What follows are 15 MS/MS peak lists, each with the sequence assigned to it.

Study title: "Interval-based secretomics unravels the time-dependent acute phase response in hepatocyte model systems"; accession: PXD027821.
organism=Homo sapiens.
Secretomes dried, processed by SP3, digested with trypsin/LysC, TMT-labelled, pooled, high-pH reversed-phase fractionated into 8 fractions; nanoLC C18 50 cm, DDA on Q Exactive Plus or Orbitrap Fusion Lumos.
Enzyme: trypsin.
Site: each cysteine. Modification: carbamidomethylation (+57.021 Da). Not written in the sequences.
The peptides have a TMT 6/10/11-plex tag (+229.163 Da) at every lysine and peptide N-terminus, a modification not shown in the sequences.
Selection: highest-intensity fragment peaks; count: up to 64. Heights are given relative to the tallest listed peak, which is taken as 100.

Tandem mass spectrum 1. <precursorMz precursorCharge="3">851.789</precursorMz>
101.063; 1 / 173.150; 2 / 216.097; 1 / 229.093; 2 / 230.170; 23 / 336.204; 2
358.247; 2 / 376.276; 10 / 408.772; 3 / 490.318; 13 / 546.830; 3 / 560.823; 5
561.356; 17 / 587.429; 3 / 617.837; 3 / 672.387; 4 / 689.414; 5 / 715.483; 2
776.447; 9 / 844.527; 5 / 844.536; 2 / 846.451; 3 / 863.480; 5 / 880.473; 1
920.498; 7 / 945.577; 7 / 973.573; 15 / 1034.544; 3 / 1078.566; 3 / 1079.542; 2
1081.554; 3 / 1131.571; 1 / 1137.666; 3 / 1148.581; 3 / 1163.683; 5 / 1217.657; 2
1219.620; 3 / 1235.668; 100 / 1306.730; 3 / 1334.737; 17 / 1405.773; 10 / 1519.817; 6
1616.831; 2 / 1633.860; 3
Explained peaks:
376.28	y1
490.32	y2
561.36	y3
689.41	y4
776.45	y5
863.48	y6
920.50	y7
1034.54	y8
1148.58	y9
1219.62	y10
587.43	b1
715.48	b2
358.25	b2^2
844.53	b3
973.57	b4
560.82	b5^2
1235.67	b6
1334.74	b7
1405.77	b8
1519.82	b9
1633.86	b10
672.39	y4-NH3
846.45	y6-NH3
1217.66	b6-H2O
1616.83	b10-NH3
945.58	a4
216.10	internal-SQ
229.09	internal-NN
230.17	tag ion
Peptide: KQEEFDVANNGSSQANK
Chance of being right: 99%
Next best: -
Protein match: Tripeptidyl-peptidase 2 (TPP2, P29144)
Order taken from the database: none

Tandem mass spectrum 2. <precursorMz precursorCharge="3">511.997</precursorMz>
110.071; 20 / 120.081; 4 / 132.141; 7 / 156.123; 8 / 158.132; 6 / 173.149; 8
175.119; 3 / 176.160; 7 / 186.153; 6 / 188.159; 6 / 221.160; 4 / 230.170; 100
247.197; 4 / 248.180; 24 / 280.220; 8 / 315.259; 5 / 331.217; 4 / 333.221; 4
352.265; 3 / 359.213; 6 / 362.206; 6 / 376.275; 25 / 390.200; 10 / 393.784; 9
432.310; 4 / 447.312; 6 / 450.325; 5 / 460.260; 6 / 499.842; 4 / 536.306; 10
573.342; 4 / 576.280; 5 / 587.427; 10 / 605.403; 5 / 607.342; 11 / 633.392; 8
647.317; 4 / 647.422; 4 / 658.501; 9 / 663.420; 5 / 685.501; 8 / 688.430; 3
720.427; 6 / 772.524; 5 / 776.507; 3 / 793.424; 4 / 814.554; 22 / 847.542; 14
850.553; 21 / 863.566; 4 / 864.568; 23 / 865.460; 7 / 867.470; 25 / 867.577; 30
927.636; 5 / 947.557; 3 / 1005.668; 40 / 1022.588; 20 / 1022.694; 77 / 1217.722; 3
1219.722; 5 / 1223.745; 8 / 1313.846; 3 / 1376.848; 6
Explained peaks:
376.28	y1
536.31	y2
607.34	y3
720.43	y4
947.56	y6
587.43	b1
814.55	b3
927.64	b4
499.84	b5^2
658.50	a2
230.17	tag ion
Peptide: KVQLACK
Chance of being right: 90%
Next best: -
Protein match: TATA element modulatory factor (TMF1, P82094)
Order taken from the database: V2-Q3

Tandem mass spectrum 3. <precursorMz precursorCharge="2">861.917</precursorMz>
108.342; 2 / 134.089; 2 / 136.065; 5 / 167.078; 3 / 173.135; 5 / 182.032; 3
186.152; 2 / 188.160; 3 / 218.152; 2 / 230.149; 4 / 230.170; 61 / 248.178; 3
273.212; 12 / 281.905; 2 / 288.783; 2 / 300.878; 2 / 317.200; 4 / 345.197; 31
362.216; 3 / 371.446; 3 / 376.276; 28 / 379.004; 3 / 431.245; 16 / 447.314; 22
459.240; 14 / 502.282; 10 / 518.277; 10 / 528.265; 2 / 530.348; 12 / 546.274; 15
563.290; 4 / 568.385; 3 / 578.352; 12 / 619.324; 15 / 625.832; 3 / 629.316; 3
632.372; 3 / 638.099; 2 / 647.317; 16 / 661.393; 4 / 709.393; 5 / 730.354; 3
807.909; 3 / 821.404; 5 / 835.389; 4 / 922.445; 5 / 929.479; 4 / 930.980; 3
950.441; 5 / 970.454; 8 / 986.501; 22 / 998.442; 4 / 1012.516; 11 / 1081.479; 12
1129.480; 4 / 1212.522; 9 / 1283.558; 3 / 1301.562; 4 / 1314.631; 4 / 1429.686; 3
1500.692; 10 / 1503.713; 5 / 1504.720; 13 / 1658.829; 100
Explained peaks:
376.28	y1
447.31	y2
578.35	y3
709.39	y4
929.48	y6
345.20	b1
459.24	b2
546.27	b3
647.32	b4
1012.52	y7-CH4SO
1314.63	y10-CH4SO
528.27	b3-H2O
629.32	b4-H2O
730.35	b5-CH4SO
950.44	b7-CH4SO
1081.48	b8-CH4SO
1212.52	b9-CH4SO
1283.56	b10-CH4SO
317.20	a1
431.25	a2
518.28	a3
619.32	a4
230.17	tag ion
Peptide: DNSTM(ox)GYMMAK
Chance of being right: 90%
Next best: DNSTMGYM(ox)MAK [5%]
Order taken from the database: G6-Y7

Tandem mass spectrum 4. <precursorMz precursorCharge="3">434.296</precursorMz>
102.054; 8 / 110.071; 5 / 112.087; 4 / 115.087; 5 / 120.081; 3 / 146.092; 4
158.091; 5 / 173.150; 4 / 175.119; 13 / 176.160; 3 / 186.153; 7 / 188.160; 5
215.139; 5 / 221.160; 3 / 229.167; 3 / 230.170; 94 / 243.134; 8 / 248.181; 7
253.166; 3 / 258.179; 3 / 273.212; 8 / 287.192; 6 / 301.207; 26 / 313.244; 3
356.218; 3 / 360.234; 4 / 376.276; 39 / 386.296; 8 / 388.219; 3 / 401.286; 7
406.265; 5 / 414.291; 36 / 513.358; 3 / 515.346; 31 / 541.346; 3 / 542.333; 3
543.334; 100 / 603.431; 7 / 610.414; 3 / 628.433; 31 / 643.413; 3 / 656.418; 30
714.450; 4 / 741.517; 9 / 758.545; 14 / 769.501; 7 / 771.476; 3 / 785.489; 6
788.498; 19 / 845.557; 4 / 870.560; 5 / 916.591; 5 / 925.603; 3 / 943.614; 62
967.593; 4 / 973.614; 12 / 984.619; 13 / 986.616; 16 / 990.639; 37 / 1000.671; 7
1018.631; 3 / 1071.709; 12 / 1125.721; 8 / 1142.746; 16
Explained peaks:
376.28	y1
758.55	y4
1000.67	y6
301.21	b1
414.29	b2
543.33	b3
656.42	b4
769.50	b5
925.60	b6
258.18	y2-NH3^2
628.43	y3-NH3
741.52	y4-NH3
870.56	y5-NH3
273.21	a1
386.30	a2
215.14	internal-LE-CO
243.13	internal-LE
356.22	internal-LEI
102.05	immonium E
112.09	immonium R-NH3
230.17	tag ion
Peptide: ALEILRK
Chance of being right: 95%
Next best: -
Order taken from the database: none

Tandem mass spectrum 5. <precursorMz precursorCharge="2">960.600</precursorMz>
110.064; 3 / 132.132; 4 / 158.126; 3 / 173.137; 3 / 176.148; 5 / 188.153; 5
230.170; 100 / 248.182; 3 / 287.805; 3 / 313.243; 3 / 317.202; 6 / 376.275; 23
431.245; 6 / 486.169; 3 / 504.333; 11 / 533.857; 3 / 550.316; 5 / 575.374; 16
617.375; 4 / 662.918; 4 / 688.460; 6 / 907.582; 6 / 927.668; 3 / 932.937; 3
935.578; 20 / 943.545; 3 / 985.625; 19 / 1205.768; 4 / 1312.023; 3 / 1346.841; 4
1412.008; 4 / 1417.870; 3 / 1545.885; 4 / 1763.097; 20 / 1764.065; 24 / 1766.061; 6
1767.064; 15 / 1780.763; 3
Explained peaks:
376.28	y1
504.33	y2
575.37	y3
688.46	y4
985.63	y7
317.20	b1
431.25	b2
935.58	b4
550.32	a3
907.58	a4
230.17	tag ion
Peptide: SNFKPSLLAQK
Chance of being right: 99%
Next best: -
Protein match: AP-2 complex subunit mu (AP2M1, Q96CW1)
Order taken from the database: F3-K4, P5-L7

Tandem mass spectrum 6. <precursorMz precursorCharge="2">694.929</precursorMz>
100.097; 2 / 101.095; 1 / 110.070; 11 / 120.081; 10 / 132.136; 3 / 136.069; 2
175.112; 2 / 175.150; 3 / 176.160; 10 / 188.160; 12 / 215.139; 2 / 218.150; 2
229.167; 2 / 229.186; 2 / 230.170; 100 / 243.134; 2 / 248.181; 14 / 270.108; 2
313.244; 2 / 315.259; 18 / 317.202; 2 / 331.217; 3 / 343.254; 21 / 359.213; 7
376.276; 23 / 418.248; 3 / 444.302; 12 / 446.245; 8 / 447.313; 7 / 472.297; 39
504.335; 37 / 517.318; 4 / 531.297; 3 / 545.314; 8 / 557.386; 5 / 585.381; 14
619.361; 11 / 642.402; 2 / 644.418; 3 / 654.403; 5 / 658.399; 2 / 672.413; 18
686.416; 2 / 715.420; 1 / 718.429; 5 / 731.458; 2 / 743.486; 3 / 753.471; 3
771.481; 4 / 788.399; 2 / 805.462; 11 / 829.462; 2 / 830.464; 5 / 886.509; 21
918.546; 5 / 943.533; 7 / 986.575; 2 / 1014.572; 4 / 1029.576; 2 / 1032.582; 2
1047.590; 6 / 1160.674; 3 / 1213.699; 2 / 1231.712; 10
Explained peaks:
376.28	y1
447.31	y2
731.46	y5
359.21	b1
446.25	b2
545.31	b3
658.40	b4
715.42	b5
829.46	b6
331.22	a1
418.25	a2
517.32	a3
686.42	precursor-NH3^2
230.17	tag ion
Peptide: ESVLGNLAK
Chance of being right: 90%
Next best: -
Protein match: Alanine aminotransferase 2 (GPT2, Q8TD30)
Order taken from the database: none

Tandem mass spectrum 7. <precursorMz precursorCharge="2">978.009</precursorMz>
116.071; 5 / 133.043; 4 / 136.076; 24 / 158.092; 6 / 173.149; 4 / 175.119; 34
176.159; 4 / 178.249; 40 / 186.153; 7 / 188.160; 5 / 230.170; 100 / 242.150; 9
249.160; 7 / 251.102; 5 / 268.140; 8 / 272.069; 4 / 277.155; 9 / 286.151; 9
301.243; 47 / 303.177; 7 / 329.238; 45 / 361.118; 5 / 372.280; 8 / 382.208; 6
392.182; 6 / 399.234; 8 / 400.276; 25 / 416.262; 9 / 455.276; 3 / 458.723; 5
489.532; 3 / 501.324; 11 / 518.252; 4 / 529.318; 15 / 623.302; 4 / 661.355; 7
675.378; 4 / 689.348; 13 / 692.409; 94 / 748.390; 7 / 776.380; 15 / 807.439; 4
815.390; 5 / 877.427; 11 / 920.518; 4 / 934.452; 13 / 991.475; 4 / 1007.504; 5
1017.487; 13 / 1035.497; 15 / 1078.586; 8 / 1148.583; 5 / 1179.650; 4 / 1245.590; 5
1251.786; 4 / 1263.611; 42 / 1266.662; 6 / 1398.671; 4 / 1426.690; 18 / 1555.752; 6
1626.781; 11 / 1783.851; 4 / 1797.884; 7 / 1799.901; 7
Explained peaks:
175.12	y1
303.18	y2
416.26	y3
692.41	y5
807.44	y6
920.52	y7
1078.59	y9
1179.65	y10
1266.66	y11
1555.75	y13
1626.78	y14
329.24	b1
400.28	b2
529.32	b3
689.35	b4
776.38	b5
877.43	b6
934.45	b7
1035.50	b8
1148.58	b9
1263.61	b10
158.09	y1-NH3
286.15	y2-NH3
399.23	y3-NH3
675.38	y5-NH3
1017.49	b8-H2O
1245.59	b10-H2O
301.24	a1
372.28	a2
501.32	a3
661.36	a4
748.39	a5
1007.50	a8
242.15	internal-LQ
249.16	internal-YI-CO
277.16	internal-YI
361.12	internal-AEC
392.18	internal-LDY
133.04	immonium C(cam)
136.08	immonium Y
230.17	tag ion
Peptide: VAECSTGTLDYILQR
Chance of being right: 99%
Next best: -
Protein match: Alpha-ketoglutarate-dependent dioxygenase FTO (FTO, Q9C0B1)
Order taken from the database: Y11-I12

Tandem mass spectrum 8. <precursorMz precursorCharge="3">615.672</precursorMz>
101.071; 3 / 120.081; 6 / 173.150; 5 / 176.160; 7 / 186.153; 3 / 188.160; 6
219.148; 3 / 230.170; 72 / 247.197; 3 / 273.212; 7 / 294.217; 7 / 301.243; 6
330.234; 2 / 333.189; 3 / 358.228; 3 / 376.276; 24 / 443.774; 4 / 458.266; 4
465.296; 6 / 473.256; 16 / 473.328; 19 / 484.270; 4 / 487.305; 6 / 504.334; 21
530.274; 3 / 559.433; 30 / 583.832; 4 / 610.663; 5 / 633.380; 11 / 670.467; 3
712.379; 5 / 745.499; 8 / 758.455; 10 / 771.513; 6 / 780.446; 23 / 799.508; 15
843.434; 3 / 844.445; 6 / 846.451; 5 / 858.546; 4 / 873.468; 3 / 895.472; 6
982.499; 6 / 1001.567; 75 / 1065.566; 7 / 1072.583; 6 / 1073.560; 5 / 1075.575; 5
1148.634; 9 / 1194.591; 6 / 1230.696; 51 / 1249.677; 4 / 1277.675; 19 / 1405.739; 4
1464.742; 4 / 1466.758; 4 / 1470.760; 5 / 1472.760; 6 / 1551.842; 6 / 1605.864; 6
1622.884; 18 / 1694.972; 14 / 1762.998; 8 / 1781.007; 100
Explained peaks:
376.28	y1
504.33	y2
633.38	y3
780.45	y4
895.47	y5
982.50	y6
294.22	b1^2
1065.57	b5
487.31	y2-NH3
1194.59	y8-CH4SO
670.47	b2-CH4SO
799.51	b3-CH4SO
1001.57	b5-CH4SO
1148.63	b6-CH4SO
1277.68	b7-CH4SO
1405.74	b8-CH4SO
559.43	a1
101.07	immonium Q
120.08	immonium F
230.17	tag ion
Peptide: KM(ox)ESDFEQK
Chance of being right: 99%
Next best: -
Protein match: Protein diaphanous homolog 1 (DIAPH1, O60610)
Order taken from the database: M2-E3

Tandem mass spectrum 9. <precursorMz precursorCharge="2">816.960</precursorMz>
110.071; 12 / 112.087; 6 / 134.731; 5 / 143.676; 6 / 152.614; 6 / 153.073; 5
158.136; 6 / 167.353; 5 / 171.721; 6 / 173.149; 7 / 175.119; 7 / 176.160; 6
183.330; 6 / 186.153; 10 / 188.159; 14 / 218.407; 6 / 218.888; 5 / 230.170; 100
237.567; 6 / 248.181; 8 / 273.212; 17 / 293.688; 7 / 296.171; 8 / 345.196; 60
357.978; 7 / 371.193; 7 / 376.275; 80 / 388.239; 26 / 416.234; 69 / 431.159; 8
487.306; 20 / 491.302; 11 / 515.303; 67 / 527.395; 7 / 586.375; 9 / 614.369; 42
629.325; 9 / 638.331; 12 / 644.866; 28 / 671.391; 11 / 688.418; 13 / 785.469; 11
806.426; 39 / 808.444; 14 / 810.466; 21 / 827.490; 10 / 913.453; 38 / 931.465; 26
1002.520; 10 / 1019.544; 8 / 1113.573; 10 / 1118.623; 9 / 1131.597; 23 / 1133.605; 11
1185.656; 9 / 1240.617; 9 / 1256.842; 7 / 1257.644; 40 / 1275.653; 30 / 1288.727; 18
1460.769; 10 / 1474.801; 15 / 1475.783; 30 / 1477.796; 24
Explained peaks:
376.28	y1
491.30	y2
806.43	y5
1019.54	y7
1118.62	y8
1288.73	y10
644.87	y10^2
345.20	b1
416.23	b2
515.30	b3
614.37	b4
671.39	b5
827.49	b6
1257.64	b10
629.33	b10^2
1002.52	y7-NH3
810.47	b6-NH3
1240.62	b10-NH3
388.24	a2
487.31	a3
586.38	a4
808.44	precursor-NH3^2
431.16	internal-PSMD
112.09	immonium R-NH3
230.17	tag ion
Peptide: DAVVGRPSMDK
Chance of being right: 99%
Next best: -
Protein match: Atlastin-3 (ATL3, Q6DD88)
Order taken from the database: P7-M9

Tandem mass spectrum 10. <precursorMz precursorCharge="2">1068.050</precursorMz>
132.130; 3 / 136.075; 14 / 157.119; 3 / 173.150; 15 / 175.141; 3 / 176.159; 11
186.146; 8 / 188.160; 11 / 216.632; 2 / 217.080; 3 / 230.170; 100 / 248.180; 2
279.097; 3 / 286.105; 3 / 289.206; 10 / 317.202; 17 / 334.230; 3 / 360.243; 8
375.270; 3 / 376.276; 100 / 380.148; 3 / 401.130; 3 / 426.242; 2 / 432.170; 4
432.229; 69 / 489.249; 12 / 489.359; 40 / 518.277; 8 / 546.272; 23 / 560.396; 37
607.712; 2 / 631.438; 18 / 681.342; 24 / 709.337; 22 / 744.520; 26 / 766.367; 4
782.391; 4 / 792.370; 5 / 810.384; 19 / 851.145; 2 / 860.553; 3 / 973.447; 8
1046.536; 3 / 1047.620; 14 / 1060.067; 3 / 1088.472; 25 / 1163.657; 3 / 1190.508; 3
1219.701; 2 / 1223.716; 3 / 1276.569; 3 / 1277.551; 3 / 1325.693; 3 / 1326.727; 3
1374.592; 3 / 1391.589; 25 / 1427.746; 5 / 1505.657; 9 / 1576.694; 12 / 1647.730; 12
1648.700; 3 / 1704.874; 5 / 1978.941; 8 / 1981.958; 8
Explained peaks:
376.28	y1
489.36	y2
560.40	y3
631.44	y4
744.52	y5
1047.62	y8
317.20	b1
432.23	b2
489.25	b3
546.27	b4
709.34	b5
810.38	b6
973.45	b7
1088.47	b8
1391.59	b11
792.37	b6-H2O
289.21	a1
518.28	a4
681.34	a5
782.39	a6
217.08	internal-DT
279.10	internal-YD
380.15	internal-TYD
136.08	immonium Y
230.17	tag ion
Peptide: SDGGYTYDTSDLAAIK
Chance of being right: 99%
Next best: -
Protein match: Arginine--tRNA ligase, cytoplasmic (RARS1, P54136)
Order taken from the database: T9-D11

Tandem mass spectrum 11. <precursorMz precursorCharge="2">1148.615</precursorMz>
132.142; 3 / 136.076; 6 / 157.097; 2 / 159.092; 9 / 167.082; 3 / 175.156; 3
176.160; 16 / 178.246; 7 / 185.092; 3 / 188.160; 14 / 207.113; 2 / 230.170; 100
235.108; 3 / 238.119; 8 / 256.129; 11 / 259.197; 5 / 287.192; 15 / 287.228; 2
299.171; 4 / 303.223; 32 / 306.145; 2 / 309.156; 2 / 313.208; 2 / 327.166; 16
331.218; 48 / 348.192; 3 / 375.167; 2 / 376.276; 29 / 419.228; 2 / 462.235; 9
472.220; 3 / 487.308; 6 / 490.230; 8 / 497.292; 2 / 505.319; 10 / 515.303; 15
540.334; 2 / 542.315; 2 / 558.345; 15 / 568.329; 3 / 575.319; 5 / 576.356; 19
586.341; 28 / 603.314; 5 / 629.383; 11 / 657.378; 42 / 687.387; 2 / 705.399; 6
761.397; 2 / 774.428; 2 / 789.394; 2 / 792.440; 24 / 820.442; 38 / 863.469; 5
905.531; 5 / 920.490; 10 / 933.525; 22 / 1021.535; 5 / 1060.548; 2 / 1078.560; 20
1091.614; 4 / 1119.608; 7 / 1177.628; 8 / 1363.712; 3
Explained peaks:
376.28	y1
505.32	y2
576.36	y3
705.40	y4
863.47	y6
920.49	y7
1021.54	y8
1078.56	y9
1177.63	y10
1363.71	y11
331.22	b1
515.30	b3
586.34	b4
657.38	b5
820.44	b6
933.53	b7
1119.61	b8
558.35	y3-H2O
687.39	y4-H2O
774.43	y5-H2O
1060.55	y9-H2O
497.29	b3-H2O
568.33	b4-H2O
303.22	a1
487.31	a3
629.38	a5
905.53	a7
1091.61	a8
157.10	internal-VG
167.08	internal-PS-H2O
185.09	internal-PS
207.11	internal-AY-CO
235.11	internal-AY
238.12	internal-PSA-H2O
256.13	internal-PSA
306.15	internal-AAY
327.17	internal-PSAA
348.19	internal-AYL
419.23	internal-AAYL
490.23	internal-PSAAY
603.31	internal-PSAAYL
136.08	immonium Y
159.09	immonium W
230.17	tag ion
Peptide: TPSAAYLWVGTGASEAEK
Chance of being right: 99%
Next best: -
Protein match: Gelsolin (GSN, P06396)
Order taken from the database: P2-S3, A13-S14

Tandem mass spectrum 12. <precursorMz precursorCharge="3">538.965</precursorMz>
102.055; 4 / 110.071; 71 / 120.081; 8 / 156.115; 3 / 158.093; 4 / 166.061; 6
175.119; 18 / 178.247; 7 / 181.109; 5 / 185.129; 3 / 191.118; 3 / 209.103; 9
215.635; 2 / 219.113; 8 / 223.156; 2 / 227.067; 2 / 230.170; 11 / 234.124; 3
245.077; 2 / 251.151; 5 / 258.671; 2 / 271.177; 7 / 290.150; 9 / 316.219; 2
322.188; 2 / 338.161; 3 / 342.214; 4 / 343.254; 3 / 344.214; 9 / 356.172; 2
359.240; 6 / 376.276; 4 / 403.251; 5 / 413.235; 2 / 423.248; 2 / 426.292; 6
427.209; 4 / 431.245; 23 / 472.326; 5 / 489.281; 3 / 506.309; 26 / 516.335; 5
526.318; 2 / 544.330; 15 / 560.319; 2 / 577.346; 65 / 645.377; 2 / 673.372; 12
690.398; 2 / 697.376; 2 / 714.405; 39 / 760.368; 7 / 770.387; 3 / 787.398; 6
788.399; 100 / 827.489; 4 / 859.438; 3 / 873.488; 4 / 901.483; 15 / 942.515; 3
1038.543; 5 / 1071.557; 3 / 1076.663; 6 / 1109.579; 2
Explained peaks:
175.12	y1
359.24	y3
506.31	y4
577.35	y5
714.41	y6
827.49	y7
942.52	y8
1071.56	y9
344.21	b1
431.25	b2
544.33	b3
673.37	b4
788.40	b5
901.48	b6
1038.54	b7
1109.58	b8
158.09	y1-NH3
271.18	y2-NH3
342.21	y3-NH3
489.28	y4-NH3
560.32	y5-NH3
697.38	y6-NH3
413.24	b2-H2O
526.32	b3-H2O
770.39	b5-H2O
316.22	a1
403.25	a2
516.34	a3
645.38	a4
873.49	a6
181.11	internal-HA-CO
185.13	internal-AI
191.12	internal-AF-CO
209.10	internal-HA
219.11	internal-AF
223.16	internal-IH-CO
227.07	internal-ED-H2O
245.08	internal-ED
251.15	internal-IH
290.15	internal-AFA
322.19	internal-IHA
356.17	internal-HAF
427.21	internal-HAFA
102.06	immonium E
110.07	immonium H
120.08	immonium F
230.17	tag ion
Peptide: NSIEDIHAFAIR
Chance of being right: 99%
Next best: -
Protein match: Protein FAM114A2 (FAM114A2, Q9NRY5)
Order taken from the database: A10-I11

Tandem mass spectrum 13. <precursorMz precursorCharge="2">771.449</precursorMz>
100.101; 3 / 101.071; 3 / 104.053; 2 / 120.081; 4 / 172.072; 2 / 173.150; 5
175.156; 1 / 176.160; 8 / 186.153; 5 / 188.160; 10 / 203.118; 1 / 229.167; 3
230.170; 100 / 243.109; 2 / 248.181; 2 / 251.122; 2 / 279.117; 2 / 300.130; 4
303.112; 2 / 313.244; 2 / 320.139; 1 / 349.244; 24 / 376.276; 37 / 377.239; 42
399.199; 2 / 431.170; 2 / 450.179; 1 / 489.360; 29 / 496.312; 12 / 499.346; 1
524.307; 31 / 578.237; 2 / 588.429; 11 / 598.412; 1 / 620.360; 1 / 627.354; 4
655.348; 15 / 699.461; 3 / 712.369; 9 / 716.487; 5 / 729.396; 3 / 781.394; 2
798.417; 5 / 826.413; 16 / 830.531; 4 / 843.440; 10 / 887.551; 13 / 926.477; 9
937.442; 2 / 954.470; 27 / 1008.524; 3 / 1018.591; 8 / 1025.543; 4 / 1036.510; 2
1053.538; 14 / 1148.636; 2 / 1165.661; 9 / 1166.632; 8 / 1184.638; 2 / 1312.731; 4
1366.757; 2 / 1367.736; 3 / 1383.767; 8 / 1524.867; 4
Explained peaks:
376.28	y1
489.36	y2
588.43	y3
716.49	y4
830.53	y5
887.55	y6
1018.59	y7
1165.66	y8
377.24	b1
524.31	b2
655.35	b3
712.37	b4
826.41	b5
954.47	b6
1053.54	b7
1166.63	b8
699.46	y4-NH3
1148.64	y8-NH3
937.44	b6-NH3
1036.51	b7-NH3
349.24	a1
496.31	a2
627.35	a3
798.42	a5
926.48	a6
1025.54	a7
172.07	internal-GN
243.11	internal-NQ
251.12	internal-FM-CO
279.12	internal-FM
300.13	internal-GNQ
303.11	internal-MGN
399.20	internal-GNQV
431.17	internal-MGNQ
450.18	internal-FMGN
101.07	immonium Q
104.05	immonium M
120.08	immonium F
230.17	tag ion
Peptide: FFMGNQVLK
Chance of being right: 99%
Next best: -
Protein match: X-ray repair cross-complementing protein 5 (XRCC5, P13010)
Order taken from the database: none

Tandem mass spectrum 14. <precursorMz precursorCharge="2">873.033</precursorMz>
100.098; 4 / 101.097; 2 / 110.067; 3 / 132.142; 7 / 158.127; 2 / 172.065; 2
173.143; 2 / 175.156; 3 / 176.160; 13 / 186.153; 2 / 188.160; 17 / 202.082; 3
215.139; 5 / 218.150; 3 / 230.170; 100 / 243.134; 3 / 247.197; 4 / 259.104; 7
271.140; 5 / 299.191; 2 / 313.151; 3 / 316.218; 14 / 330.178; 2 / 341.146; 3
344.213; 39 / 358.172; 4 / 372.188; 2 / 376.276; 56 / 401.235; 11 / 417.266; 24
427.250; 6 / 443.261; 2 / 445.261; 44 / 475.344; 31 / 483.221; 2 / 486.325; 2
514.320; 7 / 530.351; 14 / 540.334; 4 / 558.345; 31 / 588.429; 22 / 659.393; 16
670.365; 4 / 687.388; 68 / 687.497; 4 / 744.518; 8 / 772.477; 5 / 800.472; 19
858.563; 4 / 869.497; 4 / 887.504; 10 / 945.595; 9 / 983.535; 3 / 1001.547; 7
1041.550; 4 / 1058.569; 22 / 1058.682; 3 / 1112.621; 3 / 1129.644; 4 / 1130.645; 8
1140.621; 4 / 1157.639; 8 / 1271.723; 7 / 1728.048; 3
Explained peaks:
376.28	y1
475.34	y2
588.43	y3
687.50	y4
744.52	y5
858.56	y6
945.60	y7
1058.68	y8
344.21	b1
445.26	b2
558.35	b3
687.39	b4
800.47	b5
887.50	b6
1001.55	b7
1058.57	b8
1157.64	b9
427.25	b2-H2O
540.33	b3-H2O
670.37	b4-NH3
869.50	b6-H2O
983.54	b7-H2O
1041.55	b8-NH3
1140.62	b9-NH3
316.22	a1
417.27	a2
530.35	a3
659.39	a4
772.48	a5
1129.64	a9
202.08	internal-SN
215.14	internal-TL
243.13	internal-LE
259.10	internal-SNG
271.14	internal-NGV
358.17	internal-SNGV
372.19	internal-LSNG
230.17	tag ion
Peptide: NTLELSNGVIVK
Chance of being right: 99%
Next best: -
Protein match: Apolipoprotein B-100 (APOB, P04114)
Order taken from the database: none

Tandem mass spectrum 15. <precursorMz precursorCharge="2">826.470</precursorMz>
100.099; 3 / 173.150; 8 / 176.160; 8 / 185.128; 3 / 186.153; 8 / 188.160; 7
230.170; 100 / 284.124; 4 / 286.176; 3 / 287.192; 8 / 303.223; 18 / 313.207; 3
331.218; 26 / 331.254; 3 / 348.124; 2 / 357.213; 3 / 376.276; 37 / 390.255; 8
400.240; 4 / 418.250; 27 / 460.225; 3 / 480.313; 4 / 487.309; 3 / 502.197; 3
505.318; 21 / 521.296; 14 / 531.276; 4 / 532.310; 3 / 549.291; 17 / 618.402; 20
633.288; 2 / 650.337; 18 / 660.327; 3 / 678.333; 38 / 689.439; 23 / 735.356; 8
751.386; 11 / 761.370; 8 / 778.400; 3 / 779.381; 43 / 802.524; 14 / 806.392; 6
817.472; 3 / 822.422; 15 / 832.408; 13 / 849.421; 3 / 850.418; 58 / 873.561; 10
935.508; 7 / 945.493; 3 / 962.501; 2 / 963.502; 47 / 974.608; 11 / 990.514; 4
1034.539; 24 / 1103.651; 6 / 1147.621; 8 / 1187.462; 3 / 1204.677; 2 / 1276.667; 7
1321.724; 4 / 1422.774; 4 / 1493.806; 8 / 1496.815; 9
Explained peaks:
376.28	y1
505.32	y2
618.40	y3
689.44	y4
802.52	y5
873.56	y6
974.61	y7
1103.65	y8
1321.72	y10
331.22	b1
418.25	b2
549.29	b3
678.33	b4
779.38	b5
850.42	b6
963.50	b7
1034.54	b8
1147.62	b9
1276.67	b10
487.31	y2-H2O
400.24	b2-H2O
531.28	b3-H2O
660.33	b4-H2O
761.37	b5-H2O
832.41	b6-H2O
945.49	b7-H2O
303.22	a1
390.26	a2
521.30	a3
650.34	a4
751.39	a5
822.42	a6
935.51	a7
817.47	precursor-H2O^2
185.13	internal-AL
286.18	internal-TAL
348.12	internal-SME
357.21	internal-TALA
230.17	tag ion
Peptide: TSMETALALEK
Chance of being right: 99%
Next best: -
Protein match: F-box only protein 22 (FBXO22, Q8NEZ5)
Order taken from the database: none